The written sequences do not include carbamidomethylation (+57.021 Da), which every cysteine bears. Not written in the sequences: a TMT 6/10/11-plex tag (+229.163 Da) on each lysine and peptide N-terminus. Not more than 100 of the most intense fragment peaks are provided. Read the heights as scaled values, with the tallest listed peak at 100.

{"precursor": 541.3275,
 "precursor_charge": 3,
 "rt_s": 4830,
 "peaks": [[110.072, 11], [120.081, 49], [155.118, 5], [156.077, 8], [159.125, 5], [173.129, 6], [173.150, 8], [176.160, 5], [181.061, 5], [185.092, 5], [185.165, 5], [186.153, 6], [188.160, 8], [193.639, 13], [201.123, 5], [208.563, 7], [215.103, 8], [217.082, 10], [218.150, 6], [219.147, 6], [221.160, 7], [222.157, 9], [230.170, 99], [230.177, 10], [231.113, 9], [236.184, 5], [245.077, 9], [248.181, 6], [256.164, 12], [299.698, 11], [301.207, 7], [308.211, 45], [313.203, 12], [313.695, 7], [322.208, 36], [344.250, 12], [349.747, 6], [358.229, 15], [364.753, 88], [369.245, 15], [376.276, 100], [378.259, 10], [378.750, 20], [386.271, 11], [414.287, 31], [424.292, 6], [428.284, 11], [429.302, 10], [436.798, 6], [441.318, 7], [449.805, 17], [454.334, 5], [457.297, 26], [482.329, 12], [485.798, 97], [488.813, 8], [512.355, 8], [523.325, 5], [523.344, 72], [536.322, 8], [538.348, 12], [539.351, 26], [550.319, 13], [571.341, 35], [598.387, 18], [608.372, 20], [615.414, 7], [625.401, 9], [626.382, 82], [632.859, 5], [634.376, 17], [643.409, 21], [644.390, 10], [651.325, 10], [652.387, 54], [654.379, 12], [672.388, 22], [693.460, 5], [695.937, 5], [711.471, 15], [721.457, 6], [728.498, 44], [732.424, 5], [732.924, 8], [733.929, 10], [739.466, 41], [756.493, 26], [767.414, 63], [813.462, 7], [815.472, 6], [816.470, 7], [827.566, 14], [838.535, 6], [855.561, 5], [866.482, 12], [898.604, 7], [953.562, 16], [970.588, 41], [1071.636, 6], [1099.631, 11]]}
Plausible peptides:
#1 RLGSLVDEFK - 0.99
Formula: C68[13C]8H126N16[15N]2O20; Matched intensity: 60%; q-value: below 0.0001; Protein: X-ray repair cross-complementing protein 6 (XRCC6, P12956); Position in protein: 517-526; Organism: Homo sapiens
Ions assigned: y1 +K = 376.276 | y2 +F = 523.344 | y3 +E = 652.387 | y4 +D = 767.414 | y5 +V = 866.482 | b1 +R = 386.271 | b1²⁺ = 193.639 | b4 +LGS = 643.409 | b4²⁺ = 322.208 | b5 +L = 756.493 | b5²⁺ = 378.750 | b6 +V = 855.561 | b6²⁺ = 428.284 | b7 +D = 970.588 | b7²⁺ = 485.798 | b8 +E = 1099.631 | b8²⁺ = 550.319 | y3-H2O = 634.376 | b2-NH3 = 482.329 | b3-NH3 = 539.351 | b4-H2O = 625.401 | b4-NH3 = 626.382 | b4-H2O²⁺ = 313.203 | b4-NH3²⁺ = 313.695 | b5-NH3 = 739.466 | b6-NH3 = 838.535 | b7-NH3 = 953.562 | a4 = 615.414 | a5 = 728.498 | a6 = 827.566 | a8 = 1071.636 | int. SL-CO = 173.129 | int. SL = 201.123 | int. VD = 215.103 | int. DE-CO = 217.082 | int. DE = 245.077 | imm. F = 120.081 | cleaved tag = 230.170

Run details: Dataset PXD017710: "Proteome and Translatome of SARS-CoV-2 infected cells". The sample derives from Homo sapiens. The peptides come from proteins digested with trypsin. Instrument: Q Exactive HF, HCD.